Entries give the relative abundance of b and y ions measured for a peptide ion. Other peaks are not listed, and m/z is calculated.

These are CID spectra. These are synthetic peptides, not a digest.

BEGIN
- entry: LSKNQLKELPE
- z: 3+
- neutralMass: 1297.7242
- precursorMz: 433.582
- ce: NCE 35
148.060;60 y1
201.123;30 b2
245.113;270 y2
286.164;30 b5^2
329.218;30 b3
342.706;70 b6^2
358.197;20 y3
406.753;50 b7^2
471.274;50 b8^2
527.816;999 b9^2
549.811;140 y9^2
571.320;40 b5
576.343;240 b10^2
593.327;230 y10^2
615.335;70 y5
684.404;30 b6
728.419;10 y6
941.541;10 b8
END

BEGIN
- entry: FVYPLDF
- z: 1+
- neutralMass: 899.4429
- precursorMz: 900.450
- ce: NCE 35
281.113;10 y2
394.197;10 y3
410.207;20 b3
491.250;999 y4
507.260;20 b4
620.344;60 b5
654.313;480 y5
735.371;210 b6
END

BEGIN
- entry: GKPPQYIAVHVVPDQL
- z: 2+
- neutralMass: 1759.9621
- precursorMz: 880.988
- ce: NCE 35
260.160;10 y2
375.187;10 y3
453.756;40 y8^2
472.240;430 y4
546.303;10 b10^2
571.309;120 y5
595.838;40 b11^2
627.348;20 y11^2
645.372;40 b12^2
670.377;30 y6
671.351;30 b6
693.898;20 b13^2
739.904;20 y13^2
751.412;100 b14^2
784.435;40 b7
788.430;999 y14^2
807.436;110 y7
815.441;330 b15^2
852.478;80 y15^2
855.472;30 b8
906.504;40 y8
954.541;90 b9
977.541;40 y9
1090.625;20 y10
1091.600;50 b10
1190.668;140 b11
1289.736;689 b12
1478.800;20 y13
1501.816;40 b14
1575.853;20 y14
END